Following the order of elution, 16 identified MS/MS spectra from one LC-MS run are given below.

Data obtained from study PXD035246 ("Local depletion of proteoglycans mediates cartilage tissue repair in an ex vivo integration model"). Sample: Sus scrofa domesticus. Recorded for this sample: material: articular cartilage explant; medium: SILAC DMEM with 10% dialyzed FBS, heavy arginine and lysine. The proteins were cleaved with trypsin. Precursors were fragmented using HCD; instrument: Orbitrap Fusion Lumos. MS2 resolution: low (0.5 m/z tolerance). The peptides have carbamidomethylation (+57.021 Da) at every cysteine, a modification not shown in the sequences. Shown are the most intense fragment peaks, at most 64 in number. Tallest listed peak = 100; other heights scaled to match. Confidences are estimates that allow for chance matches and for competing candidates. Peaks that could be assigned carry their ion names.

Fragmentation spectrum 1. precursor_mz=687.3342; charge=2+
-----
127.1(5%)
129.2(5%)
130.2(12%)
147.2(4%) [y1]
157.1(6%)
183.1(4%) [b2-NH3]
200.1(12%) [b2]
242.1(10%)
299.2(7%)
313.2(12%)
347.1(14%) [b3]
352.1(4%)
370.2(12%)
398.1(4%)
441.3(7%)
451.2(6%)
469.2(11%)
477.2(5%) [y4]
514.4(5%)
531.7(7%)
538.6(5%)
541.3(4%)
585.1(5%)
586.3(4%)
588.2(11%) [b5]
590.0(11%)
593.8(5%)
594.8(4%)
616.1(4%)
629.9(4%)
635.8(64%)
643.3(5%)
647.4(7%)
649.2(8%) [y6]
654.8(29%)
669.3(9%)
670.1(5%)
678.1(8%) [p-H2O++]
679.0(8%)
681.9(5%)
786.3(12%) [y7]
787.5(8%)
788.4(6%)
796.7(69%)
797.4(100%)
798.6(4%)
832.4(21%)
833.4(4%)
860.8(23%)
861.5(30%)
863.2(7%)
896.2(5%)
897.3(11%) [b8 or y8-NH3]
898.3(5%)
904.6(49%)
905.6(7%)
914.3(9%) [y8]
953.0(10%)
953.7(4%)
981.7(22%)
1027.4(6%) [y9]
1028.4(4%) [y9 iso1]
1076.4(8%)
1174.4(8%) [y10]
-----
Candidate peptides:
* AQFIQHGDACVK (fairly confident, 90%)
Theoretical neutral mass: 1372.6558 Da
Intensity explained: 15%
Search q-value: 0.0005
Order taken from the database: A1-Q2, G7-D8, A9-V11

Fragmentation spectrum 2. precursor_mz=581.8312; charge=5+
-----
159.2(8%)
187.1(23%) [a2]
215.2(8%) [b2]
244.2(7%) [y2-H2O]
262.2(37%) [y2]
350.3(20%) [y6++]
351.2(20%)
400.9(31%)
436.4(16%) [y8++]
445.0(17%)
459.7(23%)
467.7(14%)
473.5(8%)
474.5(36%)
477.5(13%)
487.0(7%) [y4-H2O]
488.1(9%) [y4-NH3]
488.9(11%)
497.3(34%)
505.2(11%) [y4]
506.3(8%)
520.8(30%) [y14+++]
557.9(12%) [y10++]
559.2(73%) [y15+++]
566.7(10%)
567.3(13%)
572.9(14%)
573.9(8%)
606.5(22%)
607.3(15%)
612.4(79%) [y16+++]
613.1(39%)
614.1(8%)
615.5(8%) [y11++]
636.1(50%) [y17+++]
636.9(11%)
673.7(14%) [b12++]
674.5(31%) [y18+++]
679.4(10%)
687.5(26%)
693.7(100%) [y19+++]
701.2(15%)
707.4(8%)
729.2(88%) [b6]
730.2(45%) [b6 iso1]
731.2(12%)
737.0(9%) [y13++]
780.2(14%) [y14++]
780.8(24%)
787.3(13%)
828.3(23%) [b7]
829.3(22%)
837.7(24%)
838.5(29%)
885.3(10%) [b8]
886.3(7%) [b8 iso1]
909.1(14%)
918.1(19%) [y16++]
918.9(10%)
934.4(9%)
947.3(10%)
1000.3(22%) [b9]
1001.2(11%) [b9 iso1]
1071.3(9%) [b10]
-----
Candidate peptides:
* DVDHDFVGDACDSDQDKDGDGHQDSR (confident, 99%)
Theoretical neutral mass: 2904.1125 Da
Intensity explained: 57%
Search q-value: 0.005
Species: Sus scrofa
Order taken from the database: D1-V2, D3-F6, D14-Q15, K17-D18, G19-D20, G21-H22, Q23-D24, S25-R26

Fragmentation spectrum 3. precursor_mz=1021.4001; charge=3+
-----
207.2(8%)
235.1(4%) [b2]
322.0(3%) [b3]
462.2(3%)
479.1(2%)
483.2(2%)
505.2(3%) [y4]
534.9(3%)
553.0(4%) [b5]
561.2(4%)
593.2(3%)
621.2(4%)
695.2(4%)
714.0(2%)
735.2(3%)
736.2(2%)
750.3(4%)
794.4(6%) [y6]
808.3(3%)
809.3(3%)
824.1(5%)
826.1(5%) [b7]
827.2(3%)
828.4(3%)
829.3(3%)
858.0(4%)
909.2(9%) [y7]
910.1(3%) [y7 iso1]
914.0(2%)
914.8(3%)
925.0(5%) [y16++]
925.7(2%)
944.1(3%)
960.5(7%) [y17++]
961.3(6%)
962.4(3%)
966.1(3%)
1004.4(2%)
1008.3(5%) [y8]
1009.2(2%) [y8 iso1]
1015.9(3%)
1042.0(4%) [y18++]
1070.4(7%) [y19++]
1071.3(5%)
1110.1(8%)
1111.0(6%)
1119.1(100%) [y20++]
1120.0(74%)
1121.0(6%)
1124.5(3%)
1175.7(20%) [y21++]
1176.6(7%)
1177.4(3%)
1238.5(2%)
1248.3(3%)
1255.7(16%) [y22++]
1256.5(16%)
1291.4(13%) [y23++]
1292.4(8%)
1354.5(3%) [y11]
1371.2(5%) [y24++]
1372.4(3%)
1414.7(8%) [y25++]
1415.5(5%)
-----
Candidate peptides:
* SFSCACLPGYAGDGHQCADVDECSENR (confident, 99%)
Theoretical neutral mass: 3061.1695 Da
Intensity explained: 48%
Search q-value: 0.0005
Order taken from the database: S1-F2, G12-Q16, C17-D19, E22-C23, S24-R27

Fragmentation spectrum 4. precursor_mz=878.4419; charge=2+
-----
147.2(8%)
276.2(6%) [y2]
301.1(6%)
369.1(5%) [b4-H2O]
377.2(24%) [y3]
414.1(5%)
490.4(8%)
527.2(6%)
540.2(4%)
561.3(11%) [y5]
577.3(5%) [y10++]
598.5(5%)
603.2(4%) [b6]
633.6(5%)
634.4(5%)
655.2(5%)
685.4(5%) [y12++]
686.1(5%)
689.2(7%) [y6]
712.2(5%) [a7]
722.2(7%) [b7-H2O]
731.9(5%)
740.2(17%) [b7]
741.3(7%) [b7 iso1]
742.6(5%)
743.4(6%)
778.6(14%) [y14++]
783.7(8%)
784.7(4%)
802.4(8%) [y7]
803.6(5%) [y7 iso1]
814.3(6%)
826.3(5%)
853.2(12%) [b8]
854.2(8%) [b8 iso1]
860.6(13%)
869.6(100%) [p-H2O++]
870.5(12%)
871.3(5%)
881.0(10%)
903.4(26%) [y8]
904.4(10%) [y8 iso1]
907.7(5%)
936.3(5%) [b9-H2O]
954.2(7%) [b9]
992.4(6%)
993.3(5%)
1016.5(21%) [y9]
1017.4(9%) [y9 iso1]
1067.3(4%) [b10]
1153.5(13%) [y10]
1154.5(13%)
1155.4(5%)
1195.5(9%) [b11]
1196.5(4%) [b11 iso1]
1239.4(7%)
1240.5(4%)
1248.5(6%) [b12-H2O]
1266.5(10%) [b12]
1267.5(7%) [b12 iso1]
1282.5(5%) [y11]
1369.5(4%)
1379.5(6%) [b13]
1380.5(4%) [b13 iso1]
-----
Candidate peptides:
* EAADSEHLTLQALTEK (confident, 99%)
Theoretical neutral mass: 1754.8687 Da
Intensity explained: 67%
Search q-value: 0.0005
Order taken from the database: E1-A2, A3-D4, E15-K16

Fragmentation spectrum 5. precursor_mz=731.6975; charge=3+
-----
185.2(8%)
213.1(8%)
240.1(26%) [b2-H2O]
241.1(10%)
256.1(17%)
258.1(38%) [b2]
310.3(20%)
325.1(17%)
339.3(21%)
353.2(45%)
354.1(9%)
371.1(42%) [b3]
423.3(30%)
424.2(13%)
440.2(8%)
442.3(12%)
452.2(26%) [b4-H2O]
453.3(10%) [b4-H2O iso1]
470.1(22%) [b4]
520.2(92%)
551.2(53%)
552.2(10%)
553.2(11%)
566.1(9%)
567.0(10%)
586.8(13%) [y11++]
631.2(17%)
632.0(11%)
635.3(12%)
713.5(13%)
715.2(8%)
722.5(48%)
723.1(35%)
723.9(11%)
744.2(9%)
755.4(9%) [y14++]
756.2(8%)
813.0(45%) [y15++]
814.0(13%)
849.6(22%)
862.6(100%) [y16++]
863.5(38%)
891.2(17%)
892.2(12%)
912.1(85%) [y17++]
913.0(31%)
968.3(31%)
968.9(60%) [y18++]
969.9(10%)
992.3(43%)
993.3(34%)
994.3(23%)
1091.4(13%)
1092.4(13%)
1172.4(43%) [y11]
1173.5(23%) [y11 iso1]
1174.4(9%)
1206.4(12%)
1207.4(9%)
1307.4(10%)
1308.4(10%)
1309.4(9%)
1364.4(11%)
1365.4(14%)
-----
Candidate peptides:
* EQIVVDLSHPGVSEDDQVAR (fairly confident, 90%)
Theoretical neutral mass: 2192.0709 Da
Intensity explained: 36%
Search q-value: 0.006
Order taken from the database: E1-Q2, L7-H9, P10-R20

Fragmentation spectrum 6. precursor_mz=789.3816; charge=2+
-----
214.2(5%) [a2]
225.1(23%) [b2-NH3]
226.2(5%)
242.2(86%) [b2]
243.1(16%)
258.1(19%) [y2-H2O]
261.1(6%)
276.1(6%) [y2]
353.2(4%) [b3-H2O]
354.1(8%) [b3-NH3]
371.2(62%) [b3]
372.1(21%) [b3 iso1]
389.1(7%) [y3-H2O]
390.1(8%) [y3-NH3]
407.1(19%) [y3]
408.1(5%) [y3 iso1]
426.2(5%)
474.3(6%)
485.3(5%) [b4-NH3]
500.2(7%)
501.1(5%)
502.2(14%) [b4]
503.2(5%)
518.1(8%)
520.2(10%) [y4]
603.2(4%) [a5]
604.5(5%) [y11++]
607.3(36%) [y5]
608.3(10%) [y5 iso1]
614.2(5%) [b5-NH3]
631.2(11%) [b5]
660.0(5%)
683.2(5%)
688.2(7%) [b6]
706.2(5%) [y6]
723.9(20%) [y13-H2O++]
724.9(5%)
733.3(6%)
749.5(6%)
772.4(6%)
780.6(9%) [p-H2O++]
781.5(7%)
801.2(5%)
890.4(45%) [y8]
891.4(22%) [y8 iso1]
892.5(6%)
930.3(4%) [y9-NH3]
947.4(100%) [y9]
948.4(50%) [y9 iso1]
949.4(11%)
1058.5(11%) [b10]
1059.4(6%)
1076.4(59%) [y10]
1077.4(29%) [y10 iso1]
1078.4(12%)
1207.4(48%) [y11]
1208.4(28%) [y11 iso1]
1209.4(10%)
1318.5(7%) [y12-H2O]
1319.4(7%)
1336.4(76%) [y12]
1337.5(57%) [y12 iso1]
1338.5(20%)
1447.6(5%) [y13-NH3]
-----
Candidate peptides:
* LQEMEGPSVSIMEK (confident, 99%)
Theoretical neutral mass: 1576.7477 Da
Intensity explained: 84%
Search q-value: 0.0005
Order taken from the database: L1-Q2, P7-S8, E13-K14

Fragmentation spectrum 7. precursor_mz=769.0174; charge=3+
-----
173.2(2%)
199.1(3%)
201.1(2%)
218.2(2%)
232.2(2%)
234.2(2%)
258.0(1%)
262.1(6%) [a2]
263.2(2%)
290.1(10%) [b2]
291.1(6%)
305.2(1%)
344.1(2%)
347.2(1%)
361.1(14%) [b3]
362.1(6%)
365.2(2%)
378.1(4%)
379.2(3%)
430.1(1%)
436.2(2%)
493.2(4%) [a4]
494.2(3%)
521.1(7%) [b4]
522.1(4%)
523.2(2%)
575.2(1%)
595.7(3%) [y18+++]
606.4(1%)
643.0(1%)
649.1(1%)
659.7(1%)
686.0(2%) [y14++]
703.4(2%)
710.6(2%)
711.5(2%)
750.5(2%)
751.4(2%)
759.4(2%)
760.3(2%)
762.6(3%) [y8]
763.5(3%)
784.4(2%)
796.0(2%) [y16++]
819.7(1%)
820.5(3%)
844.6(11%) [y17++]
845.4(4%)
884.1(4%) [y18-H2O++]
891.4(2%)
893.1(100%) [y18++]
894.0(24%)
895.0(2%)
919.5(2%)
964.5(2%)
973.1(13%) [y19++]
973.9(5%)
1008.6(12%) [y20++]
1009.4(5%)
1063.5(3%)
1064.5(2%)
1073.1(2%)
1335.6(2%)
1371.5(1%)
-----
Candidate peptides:
* CEACPPGYSGPTHEGVGLAFAK (confident, 99%)
Theoretical neutral mass: 2304.0303 Da
Intensity explained: 58%
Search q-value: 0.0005
Species: Sus scrofa
Order taken from the database: C1-E2, G7-Y8, S9-E14, G15-K22

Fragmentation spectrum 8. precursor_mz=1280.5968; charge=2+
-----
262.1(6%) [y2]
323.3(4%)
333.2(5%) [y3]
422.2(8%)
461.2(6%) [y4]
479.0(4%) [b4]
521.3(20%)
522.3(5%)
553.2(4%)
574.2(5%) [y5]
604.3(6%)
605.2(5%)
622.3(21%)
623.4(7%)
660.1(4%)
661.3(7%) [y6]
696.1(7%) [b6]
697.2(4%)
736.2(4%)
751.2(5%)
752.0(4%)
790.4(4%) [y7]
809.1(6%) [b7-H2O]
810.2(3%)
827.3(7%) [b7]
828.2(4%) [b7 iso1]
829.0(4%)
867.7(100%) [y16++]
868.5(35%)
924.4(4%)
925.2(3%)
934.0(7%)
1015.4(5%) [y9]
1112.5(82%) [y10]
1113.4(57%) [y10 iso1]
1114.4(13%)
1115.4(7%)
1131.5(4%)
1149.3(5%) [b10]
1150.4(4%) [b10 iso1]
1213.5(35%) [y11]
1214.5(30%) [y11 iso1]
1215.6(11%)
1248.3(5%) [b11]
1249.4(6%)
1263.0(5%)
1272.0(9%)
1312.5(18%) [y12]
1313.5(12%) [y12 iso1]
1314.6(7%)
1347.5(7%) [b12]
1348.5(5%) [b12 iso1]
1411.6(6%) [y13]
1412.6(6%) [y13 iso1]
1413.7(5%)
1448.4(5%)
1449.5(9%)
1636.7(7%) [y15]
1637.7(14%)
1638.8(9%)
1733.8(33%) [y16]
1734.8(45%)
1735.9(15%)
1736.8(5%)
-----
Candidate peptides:
* SDEFGCMPPQVVTPPQESIQASR (confident, 99%)
Theoretical neutral mass: 2559.1734 Da
Intensity explained: 60%
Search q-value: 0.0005
Order taken from the database: S1-F4, G5-C6, P9-Q10, P15-Q16, S22-R23

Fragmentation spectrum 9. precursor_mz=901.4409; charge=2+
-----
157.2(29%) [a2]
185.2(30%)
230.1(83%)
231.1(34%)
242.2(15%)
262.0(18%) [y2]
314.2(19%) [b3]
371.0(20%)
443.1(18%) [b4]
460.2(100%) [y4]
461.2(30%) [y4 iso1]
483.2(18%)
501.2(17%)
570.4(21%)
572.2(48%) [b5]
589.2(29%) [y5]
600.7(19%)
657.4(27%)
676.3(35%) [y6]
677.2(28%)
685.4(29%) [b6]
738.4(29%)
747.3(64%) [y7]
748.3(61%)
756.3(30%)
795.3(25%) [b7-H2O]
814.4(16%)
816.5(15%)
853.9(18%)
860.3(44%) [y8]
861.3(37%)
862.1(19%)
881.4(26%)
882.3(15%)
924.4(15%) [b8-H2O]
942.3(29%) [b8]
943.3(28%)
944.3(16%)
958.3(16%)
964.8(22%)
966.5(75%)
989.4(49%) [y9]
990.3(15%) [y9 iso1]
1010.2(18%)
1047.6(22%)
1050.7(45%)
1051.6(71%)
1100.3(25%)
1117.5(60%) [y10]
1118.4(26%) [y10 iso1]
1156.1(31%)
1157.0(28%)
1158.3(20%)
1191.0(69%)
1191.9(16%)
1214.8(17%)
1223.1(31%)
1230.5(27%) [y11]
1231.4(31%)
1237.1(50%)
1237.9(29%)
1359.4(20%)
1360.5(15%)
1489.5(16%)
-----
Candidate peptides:
* AIEEELQEIASEPTDK (confident, 99%)
Theoretical neutral mass: 1800.8629 Da
Intensity explained: 35%
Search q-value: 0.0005
Order taken from the database: A1-E3, P13-T14, D15-K16

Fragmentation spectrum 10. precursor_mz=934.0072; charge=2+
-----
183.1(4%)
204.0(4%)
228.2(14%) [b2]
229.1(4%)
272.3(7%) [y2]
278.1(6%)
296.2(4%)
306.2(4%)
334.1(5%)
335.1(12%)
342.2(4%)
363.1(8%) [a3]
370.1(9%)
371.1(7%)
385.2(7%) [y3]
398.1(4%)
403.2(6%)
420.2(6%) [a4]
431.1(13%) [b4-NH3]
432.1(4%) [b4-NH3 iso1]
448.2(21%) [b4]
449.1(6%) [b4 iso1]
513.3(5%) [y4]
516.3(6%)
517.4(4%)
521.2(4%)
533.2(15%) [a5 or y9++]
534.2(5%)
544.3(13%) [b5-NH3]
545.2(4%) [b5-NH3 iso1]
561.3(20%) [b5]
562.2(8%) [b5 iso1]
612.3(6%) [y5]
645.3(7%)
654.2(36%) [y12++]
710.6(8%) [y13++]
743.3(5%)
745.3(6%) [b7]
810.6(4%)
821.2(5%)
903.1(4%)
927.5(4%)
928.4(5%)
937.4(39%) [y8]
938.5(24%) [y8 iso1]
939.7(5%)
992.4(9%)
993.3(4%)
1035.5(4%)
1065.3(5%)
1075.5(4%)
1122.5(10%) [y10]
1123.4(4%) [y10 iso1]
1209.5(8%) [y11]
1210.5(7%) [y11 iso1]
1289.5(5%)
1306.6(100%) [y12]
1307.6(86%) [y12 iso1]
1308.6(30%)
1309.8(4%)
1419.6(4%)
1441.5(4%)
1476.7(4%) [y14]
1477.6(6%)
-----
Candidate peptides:
* LNYGLPSGQPVEVQLPR (confident, 99%)
Theoretical neutral mass: 1865.9999 Da
Intensity explained: 69%
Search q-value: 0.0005
Order taken from the database: L1-N2, G8-Q9, P10-E12, P16-R17

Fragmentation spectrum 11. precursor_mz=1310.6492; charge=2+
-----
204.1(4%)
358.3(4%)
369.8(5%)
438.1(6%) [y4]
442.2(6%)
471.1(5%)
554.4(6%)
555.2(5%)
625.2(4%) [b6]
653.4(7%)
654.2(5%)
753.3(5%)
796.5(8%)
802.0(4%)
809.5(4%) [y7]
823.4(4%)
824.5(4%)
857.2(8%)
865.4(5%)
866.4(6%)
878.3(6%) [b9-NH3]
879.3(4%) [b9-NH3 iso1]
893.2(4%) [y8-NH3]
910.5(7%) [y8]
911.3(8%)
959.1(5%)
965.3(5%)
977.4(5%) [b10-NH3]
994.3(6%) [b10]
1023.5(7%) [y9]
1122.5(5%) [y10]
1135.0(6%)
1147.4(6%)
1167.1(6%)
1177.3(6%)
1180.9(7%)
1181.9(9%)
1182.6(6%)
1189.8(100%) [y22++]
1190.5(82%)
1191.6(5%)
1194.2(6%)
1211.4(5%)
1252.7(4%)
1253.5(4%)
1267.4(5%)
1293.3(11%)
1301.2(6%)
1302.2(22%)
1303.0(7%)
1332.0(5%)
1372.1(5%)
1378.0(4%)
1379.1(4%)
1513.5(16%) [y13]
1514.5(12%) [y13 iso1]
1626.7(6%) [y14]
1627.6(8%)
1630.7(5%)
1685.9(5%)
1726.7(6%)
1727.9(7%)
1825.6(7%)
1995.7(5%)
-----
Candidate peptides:
* QNPPTSGNVVIFDEVITNQEGAYK (fairly confident, 90%)
Theoretical neutral mass: 2619.2817 Da
Intensity explained: 34%
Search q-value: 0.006
Species: Sus scrofa
Order taken from the database: Q1-N2, P3-S6, G7-V10, F12-E14, N18-E20, G21-K24

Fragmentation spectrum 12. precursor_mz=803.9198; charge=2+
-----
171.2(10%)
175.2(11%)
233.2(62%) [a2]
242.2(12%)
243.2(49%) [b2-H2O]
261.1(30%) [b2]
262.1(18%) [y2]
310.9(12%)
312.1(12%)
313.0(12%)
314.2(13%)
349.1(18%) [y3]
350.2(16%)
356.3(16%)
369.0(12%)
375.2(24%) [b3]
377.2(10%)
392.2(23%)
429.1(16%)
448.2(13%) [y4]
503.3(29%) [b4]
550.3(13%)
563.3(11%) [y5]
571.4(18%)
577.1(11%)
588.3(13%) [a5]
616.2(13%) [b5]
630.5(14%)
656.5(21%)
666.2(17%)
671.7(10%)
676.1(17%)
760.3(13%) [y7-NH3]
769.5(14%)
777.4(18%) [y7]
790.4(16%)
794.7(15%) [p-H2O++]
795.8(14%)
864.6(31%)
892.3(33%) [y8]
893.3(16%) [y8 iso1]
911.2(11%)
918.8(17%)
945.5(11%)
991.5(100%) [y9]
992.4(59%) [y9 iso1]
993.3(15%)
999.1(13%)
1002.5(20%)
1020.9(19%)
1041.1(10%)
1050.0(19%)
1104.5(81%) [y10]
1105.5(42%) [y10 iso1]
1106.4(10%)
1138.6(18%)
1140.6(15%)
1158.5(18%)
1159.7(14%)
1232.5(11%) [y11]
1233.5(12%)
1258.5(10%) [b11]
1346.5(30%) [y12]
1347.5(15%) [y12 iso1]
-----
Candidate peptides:
* FINQIVDTLDVSDK (confident, 99%)
Theoretical neutral mass: 1605.8250 Da
Intensity explained: 55%
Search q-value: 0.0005
Species: Sus scrofa
Order taken from the database: F1-I2, T8-L9, D13-K14

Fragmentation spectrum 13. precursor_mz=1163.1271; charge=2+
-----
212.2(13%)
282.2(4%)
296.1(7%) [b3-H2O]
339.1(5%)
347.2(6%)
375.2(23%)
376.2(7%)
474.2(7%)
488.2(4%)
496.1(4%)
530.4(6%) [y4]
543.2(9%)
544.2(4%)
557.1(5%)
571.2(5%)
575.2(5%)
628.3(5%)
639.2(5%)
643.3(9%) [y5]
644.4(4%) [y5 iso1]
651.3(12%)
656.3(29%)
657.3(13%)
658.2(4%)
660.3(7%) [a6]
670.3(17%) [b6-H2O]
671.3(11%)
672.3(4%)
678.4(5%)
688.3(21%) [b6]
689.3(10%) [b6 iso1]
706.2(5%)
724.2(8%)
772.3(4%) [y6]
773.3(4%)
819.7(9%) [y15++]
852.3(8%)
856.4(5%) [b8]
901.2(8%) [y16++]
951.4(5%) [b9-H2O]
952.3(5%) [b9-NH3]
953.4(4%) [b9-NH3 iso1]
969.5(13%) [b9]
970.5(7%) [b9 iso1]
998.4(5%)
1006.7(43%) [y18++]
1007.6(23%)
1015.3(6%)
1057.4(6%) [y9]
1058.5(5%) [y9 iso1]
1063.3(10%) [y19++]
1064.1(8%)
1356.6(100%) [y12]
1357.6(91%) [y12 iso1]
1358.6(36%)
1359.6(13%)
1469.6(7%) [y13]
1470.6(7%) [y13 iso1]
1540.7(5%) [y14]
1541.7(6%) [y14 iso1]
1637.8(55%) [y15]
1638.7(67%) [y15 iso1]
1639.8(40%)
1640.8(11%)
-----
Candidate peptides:
* VTLPNYPAIPSDATLEIQNLR (confident, 99%)
Theoretical neutral mass: 2324.2376 Da
Intensity explained: 61%
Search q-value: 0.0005
Order taken from the database: V1-T2, P4-N5, P10-D12, A13-L15, Q18-R21

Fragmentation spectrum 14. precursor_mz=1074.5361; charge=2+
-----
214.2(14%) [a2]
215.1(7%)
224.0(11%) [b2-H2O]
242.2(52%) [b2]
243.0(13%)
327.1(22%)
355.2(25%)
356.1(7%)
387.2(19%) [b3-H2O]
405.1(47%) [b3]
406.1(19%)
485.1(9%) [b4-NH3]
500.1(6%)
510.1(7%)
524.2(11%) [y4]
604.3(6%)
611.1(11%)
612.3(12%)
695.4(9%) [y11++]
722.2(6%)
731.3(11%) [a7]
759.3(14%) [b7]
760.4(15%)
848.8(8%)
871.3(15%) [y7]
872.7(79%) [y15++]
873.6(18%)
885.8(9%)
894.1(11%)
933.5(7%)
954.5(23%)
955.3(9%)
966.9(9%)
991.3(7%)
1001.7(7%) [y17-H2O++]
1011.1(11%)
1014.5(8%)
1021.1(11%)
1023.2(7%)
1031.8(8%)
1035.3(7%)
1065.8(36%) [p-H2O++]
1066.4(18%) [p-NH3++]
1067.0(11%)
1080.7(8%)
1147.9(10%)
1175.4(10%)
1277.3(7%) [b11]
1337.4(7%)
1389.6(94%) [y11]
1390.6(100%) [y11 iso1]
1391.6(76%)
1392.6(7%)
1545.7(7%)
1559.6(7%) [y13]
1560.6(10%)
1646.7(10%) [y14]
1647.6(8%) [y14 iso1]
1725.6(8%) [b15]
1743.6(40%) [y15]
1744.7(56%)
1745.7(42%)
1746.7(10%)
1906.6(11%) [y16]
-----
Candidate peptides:
* QLYPSGLPEEYSFLTTFR (fairly confident, 90%)
Theoretical neutral mass: 2147.0575 Da
Intensity explained: 53%
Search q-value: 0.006
Order taken from the database: Q1-L2, G6-L7, P8-Y11, S12-L14, T16-R18

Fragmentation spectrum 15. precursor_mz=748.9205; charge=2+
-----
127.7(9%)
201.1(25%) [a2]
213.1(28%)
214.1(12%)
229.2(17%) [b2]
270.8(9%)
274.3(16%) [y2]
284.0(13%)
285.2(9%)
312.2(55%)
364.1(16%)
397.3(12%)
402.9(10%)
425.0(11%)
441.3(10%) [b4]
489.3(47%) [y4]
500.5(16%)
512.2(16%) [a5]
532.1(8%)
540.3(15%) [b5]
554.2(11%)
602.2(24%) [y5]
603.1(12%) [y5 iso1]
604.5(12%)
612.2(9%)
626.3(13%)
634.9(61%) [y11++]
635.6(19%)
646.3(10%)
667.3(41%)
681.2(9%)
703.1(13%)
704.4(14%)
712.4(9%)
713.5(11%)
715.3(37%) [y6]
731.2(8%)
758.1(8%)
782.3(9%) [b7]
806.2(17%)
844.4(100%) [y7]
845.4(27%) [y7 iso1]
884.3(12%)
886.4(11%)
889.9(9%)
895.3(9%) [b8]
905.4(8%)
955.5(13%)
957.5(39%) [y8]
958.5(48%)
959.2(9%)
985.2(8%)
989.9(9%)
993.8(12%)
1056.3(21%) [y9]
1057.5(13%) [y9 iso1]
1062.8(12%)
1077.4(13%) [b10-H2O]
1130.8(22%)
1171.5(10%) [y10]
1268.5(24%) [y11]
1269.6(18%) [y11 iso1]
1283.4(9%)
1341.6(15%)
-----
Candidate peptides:
* DLPDVLELISQVR (confident, 99%)
Theoretical neutral mass: 1495.8246 Da
Intensity explained: 48%
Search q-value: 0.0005
Order taken from the database: D1-L2, S10-Q11, V12-R13

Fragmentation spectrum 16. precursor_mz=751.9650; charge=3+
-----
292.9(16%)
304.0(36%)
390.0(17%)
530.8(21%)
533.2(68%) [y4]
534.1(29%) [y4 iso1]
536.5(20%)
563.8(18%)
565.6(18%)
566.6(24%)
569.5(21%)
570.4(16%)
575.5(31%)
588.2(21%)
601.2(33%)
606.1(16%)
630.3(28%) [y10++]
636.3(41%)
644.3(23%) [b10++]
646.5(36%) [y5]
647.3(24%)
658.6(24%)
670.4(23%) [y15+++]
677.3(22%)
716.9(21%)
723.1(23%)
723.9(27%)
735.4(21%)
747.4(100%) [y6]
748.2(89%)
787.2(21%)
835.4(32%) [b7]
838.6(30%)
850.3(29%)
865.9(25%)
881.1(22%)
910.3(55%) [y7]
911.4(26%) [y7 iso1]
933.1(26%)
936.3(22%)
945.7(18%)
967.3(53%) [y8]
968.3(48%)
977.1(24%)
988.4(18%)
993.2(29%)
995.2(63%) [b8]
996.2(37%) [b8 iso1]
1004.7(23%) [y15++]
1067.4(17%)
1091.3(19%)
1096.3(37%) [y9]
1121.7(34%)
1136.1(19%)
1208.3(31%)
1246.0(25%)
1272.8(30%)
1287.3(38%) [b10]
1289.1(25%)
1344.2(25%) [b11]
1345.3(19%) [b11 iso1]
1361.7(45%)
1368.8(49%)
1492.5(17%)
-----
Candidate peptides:
* TGSYHCECYEGYTLNEDR (confident, 99%)
Theoretical neutral mass: 2252.8739 Da
Intensity explained: 37%
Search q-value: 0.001
Order taken from the database: T1-S3, Y4-E7, N15-R18